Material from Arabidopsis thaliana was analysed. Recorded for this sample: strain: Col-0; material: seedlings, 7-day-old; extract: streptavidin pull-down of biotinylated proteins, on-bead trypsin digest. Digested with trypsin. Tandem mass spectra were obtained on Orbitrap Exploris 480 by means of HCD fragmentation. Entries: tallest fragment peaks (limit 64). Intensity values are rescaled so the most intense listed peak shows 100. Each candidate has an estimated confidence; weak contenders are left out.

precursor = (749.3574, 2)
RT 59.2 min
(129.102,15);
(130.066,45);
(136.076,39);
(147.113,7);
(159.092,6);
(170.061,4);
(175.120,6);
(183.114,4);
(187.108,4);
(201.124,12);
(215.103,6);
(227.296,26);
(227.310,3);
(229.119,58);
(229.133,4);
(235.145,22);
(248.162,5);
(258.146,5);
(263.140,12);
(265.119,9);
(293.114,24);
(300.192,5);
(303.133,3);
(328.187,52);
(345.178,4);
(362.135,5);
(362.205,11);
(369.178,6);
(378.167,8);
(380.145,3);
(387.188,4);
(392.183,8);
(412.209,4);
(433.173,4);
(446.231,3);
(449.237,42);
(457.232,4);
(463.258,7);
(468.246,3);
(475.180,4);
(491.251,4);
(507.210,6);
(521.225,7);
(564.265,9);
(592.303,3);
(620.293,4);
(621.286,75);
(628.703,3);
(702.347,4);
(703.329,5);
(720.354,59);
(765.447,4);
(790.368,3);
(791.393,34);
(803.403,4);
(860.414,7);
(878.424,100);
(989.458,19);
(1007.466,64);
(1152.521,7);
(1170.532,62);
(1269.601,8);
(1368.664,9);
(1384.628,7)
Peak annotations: 147.113 [y_1], 248.162 [y_2], 362.205 [y_3], 449.237 [y_4], 564.265 [y_5], 621.286 [y_6], 720.354 [y_7], 791.393 [y_8], 878.424 [y_9], 1007.466 [y_10], 1170.532 [y_11], 1269.601 [y_12], 1384.628 [y_13], 229.119 [b_2], 328.187 [b_3], 491.251 [b_4], 620.293 [b_5], 129.102 [y_1-H2O], 345.178 [y_3-NH3], 702.347 [y_7-H2O], 703.329 [y_7-NH3], 860.414 [y_9-H2O], 989.458 [y_10-H2O], 1152.521 [y_11-H2O], 201.124 [a_2], 300.192 [a_3], 463.258 [a_4], 592.303 [a_5], 187.108 [internal-DV-CO], 215.103 [internal-DV], 235.145 [internal-VY-CO], 258.146 [internal-SAV], 263.140 [internal-VY], 265.119 [internal-YE-CO], 293.114 [internal-YE], 303.133 [internal-SNT], 362.135 [internal-YES-H2O], 378.167 [internal-DVY], 380.145 [internal-YES], 387.188 [internal-ESAV], 392.183 [internal-VYE], 507.210 [internal-DVYE], 136.076 [imm. Y]
First choice: LDVYESAVGDSNTK
How sure: 99%
Next best: none close
Precursor mass error: +0.5 ppm
Matched intensity: 84%
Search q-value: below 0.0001
Neutral mass: 1496.700 Da
Order taken from the database: none